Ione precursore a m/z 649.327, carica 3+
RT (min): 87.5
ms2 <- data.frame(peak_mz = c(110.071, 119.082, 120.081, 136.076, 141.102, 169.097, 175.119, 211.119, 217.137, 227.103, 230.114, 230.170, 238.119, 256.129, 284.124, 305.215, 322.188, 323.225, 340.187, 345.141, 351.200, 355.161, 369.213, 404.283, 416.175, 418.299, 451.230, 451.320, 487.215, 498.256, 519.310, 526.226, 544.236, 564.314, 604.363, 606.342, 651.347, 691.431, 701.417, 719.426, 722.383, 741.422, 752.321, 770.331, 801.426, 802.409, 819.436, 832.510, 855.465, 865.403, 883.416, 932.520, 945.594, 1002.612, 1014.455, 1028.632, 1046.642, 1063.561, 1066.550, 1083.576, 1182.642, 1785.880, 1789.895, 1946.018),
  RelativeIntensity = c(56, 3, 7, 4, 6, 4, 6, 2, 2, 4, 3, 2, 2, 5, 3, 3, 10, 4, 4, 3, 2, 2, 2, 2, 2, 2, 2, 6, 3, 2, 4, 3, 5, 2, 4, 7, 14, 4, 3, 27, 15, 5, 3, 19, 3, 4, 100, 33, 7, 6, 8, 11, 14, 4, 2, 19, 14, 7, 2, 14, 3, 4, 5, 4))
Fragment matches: 175.12 is y1, 322.19 is y2, 451.23 is y3, 564.31 is y4, 651.35 is y5, 722.38 is y6, 819.44 is y7, 932.52 is y8, 1063.56 is y9, 801.43 is y15^2, 230.11 is b2, 345.14 is b3, 416.18 is b4, 487.22 is b5, 544.24 is b6, 770.33 is b8, 883.42 is b9, 1014.46 is b10, 802.41 is y7-17, 526.23 is b6-18, 752.32 is b8-18, 865.40 is b9-18, 141.10 is internal PA-28, 169.10 is internal PA, 227.10 is internal PE, 238.12 is internal PAS-18, 256.13 is internal PAS, 284.12 is internal GPE, 340.19 is internal PEL, 355.16 is internal AGPE, 369.21 is internal LPAS, 498.26 is internal PASIE, 120.08 is Imm-F
Candidate sequences:
1. TQDAAGPELMLPASIEFR (very high, 99%)
Calculated monoisotopic mass: 1944.9615 Da; Matched intensity: 51%; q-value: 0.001; Neutral mass: 1944.959 Da; Order taken from the database: T1-Q2, P7-E8

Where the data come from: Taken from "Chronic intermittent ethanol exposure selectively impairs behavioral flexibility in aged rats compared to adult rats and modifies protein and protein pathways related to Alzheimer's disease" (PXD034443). The material is from Rattus norvegicus. Sample conditions: material: hippocampus; time: young adult (8 weeks old at start); tmt mix: ethanol gavage and water gavage rats; fraction: 14. The proteins were cleaved with trypsin. Instrument for these spectra: Q Exactive HF.